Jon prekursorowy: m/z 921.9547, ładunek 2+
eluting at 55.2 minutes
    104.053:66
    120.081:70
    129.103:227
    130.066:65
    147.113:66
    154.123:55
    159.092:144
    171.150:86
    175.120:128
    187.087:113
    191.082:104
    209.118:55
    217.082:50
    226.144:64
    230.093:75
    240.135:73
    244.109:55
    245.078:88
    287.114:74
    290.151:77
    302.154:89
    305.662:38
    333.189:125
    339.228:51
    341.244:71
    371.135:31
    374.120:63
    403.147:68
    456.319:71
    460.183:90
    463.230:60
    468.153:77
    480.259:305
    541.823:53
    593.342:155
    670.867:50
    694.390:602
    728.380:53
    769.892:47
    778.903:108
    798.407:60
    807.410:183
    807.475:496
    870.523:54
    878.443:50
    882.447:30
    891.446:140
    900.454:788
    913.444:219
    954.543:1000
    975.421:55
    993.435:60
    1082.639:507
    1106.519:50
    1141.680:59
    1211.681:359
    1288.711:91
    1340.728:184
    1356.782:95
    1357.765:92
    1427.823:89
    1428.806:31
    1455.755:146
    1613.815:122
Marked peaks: y8 (954.543) | y6 (694.390) | y9 (1082.639) | y7 (807.475) | y10 (1211.681) | y4 (480.259) | precursor-NH3++ (913.444) | y11 (1340.728) | y14++ (807.410) | y5 (593.342) | y12 (1455.755) | immonium W (159.092) | y1 (175.120) | y3 (333.189) | y14 (1613.815) | y13++ (778.903) | int(DE) (245.078) | b1 (230.093) | b2 (287.114) | immonium F (120.081) | int(GTDE) (403.147) | int(DEE) (374.120) | y4-NH3 (463.230) | y14-H2O++ (798.407) | y9++ (541.823) | y12++ (728.380) | y11++ (670.867) | int(TD) (217.082) | y13-H2O++ (769.892)
Best match: [+43.0058]-WGTDEEKFITIFGTR, moderate, 80%
Observed mass: 1841.895 Da

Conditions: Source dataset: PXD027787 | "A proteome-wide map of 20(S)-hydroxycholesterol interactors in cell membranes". Organism of origin: Mus musculus. Recorded for this sample: strain: NIH3T3; material: cell lysate; extract: biotinylated 20(S)-hydroxycholesterol probe pulldown. Proteolysis: trypsin. Fragmentation: HCD.